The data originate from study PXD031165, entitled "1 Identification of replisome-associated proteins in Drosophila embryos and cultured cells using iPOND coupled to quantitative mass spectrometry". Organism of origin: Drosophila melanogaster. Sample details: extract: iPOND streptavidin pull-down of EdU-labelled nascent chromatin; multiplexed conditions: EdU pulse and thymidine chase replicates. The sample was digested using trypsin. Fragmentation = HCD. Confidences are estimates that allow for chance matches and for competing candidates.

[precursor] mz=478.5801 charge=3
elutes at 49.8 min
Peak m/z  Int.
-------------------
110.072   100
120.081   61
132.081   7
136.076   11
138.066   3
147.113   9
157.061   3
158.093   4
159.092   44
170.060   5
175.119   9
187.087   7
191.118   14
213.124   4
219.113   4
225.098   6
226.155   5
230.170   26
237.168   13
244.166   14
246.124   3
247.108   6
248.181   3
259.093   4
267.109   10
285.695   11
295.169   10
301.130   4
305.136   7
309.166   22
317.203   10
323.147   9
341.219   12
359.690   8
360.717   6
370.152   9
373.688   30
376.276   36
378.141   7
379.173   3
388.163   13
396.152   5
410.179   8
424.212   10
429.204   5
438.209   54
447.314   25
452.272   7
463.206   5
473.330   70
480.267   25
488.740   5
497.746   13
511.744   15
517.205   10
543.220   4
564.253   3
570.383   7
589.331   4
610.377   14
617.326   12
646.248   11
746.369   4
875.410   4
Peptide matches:
- SYHEEFAPPK(tmt) (0.99)
PTMs: a TMT 6/10/11-plex tag on K10; Molecular formula: C64[13C]4H97N14[15N]O19; Theoretical neutral mass: 1432.7190 Da; Share of listed intensity explained: 44%; Backbone bonds with an ion: 6 of 9; From protein: Adenylate kinase 2 (Ak2, Q9U915); Species: Drosophila melanogaster; Neutral mass: 1432.718 Da; Order taken from the database: S1-H3, F6-A7
Peak assignments:
110.07,immonium H
120.08,immonium F
136.08,immonium Y
230.17,intact tag
237.17,y(2)^2+
285.70,y(3)^2+
370.15,b(3)-18
376.28,y(1)
378.14,int HEE-18
388.16,b(3)
396.15,int HEE
473.33,y(2)
517.21,b(4)
543.22,int HEEF
570.38,y(3)
646.25,b(5)